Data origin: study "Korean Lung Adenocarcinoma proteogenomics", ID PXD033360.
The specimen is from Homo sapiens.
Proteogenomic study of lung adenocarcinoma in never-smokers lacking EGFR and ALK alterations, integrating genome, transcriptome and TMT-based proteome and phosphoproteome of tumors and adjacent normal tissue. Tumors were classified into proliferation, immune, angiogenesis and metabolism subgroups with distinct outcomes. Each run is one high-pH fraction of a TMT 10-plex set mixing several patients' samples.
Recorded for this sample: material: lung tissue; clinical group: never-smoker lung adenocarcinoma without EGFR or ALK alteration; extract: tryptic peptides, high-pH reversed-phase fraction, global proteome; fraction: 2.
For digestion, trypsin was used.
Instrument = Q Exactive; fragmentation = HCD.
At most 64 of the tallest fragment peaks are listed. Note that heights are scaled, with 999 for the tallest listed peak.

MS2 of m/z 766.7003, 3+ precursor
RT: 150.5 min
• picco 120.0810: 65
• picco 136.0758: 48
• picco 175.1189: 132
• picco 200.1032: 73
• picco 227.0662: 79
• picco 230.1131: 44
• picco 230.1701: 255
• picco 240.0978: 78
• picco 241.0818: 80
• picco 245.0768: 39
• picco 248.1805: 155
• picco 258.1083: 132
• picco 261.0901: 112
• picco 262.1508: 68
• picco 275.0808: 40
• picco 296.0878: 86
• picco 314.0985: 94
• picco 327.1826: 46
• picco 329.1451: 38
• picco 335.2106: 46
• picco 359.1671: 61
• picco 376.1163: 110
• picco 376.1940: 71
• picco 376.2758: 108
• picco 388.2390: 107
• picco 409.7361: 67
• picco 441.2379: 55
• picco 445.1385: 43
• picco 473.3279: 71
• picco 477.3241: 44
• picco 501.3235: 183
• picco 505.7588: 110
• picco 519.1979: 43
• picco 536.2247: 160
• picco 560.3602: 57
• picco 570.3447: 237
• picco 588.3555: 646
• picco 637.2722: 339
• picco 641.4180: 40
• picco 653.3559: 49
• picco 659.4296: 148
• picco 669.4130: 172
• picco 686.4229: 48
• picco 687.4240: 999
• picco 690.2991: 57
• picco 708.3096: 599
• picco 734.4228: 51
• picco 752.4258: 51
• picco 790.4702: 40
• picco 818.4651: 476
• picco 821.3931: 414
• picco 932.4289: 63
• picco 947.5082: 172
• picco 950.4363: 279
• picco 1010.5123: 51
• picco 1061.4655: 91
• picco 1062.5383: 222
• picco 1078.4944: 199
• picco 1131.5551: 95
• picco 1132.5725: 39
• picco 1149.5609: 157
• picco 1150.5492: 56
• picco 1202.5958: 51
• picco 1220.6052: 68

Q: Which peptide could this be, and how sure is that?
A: [TMT6plex]-GTLSVMEDSAQEIATC[Carbamidomethyl]NSR
Reliability: 99%

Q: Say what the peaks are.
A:
687.42: b5
588.36: b4
708.31: y6
818.47: b6
821.39: y7
637.27: y5
950.44: y8
230.17: tag ion
570.34: b4-H2O
1062.54: b8
1078.49: y9
501.32: b3
669.41: b5-H2O
947.51: b7
536.22: y4
1149.56: b9
659.43: a5
175.12: y1
258.11: int. QE
261.09: int. ME
376.12: int. MED
388.24: b2
1131.56: b9-H2O
1061.47: y9-NH3
227.07: int. ED-H2O
240.10: int. QE-H2O
200.10: int. AQ
473.33: a3
376.19: y3
1220.61: b10
262.15: y2
932.43: y8-H2O
359.17: y3-NH3
560.36: a4
690.30: y6-H2O
1202.60: b10-H2O
230.11: int. QE-CO
519.20: y4-NH3
790.47: a6
275.08: int. C[Carbamidomethyl]N
245.08: int. ED
329.15: int. AQE

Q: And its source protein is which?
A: Basal cell adhesion molecule (BCAM, P50895), residues 157 to 175.